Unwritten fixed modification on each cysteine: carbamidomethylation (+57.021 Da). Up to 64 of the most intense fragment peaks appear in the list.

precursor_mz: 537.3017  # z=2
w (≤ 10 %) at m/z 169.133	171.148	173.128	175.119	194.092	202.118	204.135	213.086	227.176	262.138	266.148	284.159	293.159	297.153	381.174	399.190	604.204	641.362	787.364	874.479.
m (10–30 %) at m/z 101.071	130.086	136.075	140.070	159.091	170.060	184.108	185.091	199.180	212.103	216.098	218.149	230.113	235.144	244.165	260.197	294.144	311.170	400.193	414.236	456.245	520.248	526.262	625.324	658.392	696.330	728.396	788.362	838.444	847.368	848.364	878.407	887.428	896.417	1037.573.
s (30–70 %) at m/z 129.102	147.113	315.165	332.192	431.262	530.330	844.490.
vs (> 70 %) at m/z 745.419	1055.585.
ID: QTVSQVVNAK
Match probability: 0.99
Formula: C45H80N14O16
Intensity explained: 53%
Backbone bonds with an ion: 8 of 9
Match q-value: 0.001
Precursor neutral mass: 1072.589 Da
Residues the ladder does not order: Q1-T2
Fragment assignments: a1 at 101.071 | y1-H2O at 129.102 | y1-NH3 at 130.086 | y1 at 147.113 | a2 at 202.118 | b2-H2O at 212.103 | b2-NH3 at 213.086 | int. SQ at 216.098 | y2 at 218.149 | b2 at 230.113 | b3-H2O at 311.170 | y3-NH3 at 315.165 | y3 at 332.192 | b4-NH3 at 399.190 | y4-NH3 at 414.236 | y4 at 431.262 | b5-H2O at 526.262 | y5 at 530.330 | b6-H2O at 625.324 | y6-NH3 at 641.362 | y6 at 658.392 | y7-NH3 at 728.396 | y7 at 745.419 | b8-H2O at 838.444 | y8 at 844.490

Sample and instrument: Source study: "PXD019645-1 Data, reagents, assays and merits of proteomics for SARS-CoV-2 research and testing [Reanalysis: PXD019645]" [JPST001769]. enzyme=trypsin. Acquired on Orbitrap Fusion Lumos.